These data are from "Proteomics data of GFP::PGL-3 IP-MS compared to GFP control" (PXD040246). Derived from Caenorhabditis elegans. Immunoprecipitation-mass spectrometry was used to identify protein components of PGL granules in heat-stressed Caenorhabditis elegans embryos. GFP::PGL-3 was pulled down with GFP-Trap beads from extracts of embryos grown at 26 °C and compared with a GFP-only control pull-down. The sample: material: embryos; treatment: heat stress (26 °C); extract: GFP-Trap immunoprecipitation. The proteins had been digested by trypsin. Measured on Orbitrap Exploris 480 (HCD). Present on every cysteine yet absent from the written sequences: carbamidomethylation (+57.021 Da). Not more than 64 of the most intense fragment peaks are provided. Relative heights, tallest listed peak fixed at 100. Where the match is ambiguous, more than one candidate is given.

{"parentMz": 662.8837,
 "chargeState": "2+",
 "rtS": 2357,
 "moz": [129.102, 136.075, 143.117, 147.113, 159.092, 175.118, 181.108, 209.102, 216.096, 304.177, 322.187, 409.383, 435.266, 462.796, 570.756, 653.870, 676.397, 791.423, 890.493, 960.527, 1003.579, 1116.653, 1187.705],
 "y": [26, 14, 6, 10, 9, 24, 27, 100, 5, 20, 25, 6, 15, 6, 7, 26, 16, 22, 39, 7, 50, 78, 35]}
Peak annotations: 175.118 y1 +R | 676.397 y6 | 791.423 y7 +D | 890.493 y8 +V | 1003.579 y9 +I | 1116.653 y10 +L | 1187.705 y11 +A | 209.102 b2 +HA | 322.187 b3 +L | 435.266 b4 +I | 304.177 b3-H2O | 181.108 a2 | 653.870 p-H2O²⁺
Peptide matches:
- HALIVDSTSLIR (confident, 99%)
Modified residues: none | Chemical formula: C58H101N17O18 | Precursor mass error: +1.4 ppm | Backbone bonds with an ion: 7 of 11 | Source protein: Probable exosome complex exonuclease RRP44 (dis-3, Q17632) | Position in protein: 73-84 | Taxon: Caenorhabditis elegans | Observed mass: 1323.753 Da | Order taken from the database: S7-I11